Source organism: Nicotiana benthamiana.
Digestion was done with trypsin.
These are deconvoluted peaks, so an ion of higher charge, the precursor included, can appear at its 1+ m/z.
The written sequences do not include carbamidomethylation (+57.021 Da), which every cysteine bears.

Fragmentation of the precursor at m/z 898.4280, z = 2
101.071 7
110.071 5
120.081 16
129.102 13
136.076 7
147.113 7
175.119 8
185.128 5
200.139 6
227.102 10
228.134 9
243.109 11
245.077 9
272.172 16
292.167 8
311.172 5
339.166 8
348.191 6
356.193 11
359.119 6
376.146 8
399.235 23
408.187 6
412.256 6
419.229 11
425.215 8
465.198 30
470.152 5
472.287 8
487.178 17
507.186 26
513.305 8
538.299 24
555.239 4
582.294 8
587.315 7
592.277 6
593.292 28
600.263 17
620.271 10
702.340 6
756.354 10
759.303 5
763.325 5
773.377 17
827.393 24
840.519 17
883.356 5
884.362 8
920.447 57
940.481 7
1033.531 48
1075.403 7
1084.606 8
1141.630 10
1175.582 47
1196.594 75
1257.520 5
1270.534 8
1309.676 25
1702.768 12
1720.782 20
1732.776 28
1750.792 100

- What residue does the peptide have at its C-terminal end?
  That is arginine (R).

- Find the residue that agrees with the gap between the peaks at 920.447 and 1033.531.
  The residue mass of leucine or isoleucine (L/I) is 113.084, which matches the gap of 113.084.

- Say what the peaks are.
  175.119 (y(1)), 272.172 (y(2)), 472.287 (y(4)), 587.315 (y(5)), 702.340 (y(6)), 773.377 (y(7)), 920.447 (y(8)), 1033.531 (y(9)), 1196.594 (y(10)), 1309.676 (y(11)), 245.077 (b(2)), 359.119 (b(3)), 487.178 (b(4)), 600.263 (b(5)), 763.325 (b(6)), 756.354 (y(7)-NH3), 470.152 (b(4)-NH3), 356.193 (internal NQL), 101.071 (imm(Q)), 120.081 (imm(F)), 136.076 (imm(Y))

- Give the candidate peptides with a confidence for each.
  DENQLYIFADDTVPR (99%)

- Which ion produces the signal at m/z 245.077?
  What appears at m/z 245.077 is b(2), namely the first 2 residues (DE), charge 1+.

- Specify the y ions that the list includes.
  y1, y2, y4, y5, y6, y7, y8, y9, y10 and y11.

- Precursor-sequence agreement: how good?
  The computed m/z is 898.4285; the error is therefore -0.6 ppm.

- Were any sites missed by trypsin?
  There are none.